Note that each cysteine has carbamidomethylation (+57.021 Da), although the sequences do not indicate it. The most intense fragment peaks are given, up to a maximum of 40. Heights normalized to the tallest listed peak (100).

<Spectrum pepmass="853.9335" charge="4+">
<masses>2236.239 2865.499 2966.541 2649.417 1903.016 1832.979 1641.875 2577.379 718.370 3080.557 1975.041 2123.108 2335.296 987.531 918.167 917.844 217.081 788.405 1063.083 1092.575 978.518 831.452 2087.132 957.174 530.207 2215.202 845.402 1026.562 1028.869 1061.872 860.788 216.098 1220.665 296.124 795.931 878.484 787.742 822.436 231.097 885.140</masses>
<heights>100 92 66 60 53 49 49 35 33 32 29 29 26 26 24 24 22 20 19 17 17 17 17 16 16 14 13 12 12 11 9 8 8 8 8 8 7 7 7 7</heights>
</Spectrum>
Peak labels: none
Best hit: none found
Measured neutral mass: 3411.705 Da

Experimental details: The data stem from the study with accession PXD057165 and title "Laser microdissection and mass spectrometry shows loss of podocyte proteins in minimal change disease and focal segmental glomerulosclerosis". The analysed material came from Homo sapiens. Sample conditions: material: kidney glomeruli (laser-microdissected, FFPE biopsy); clinical group: minimal change disease. Digested with trypsin. Source instrument: Q Exactive.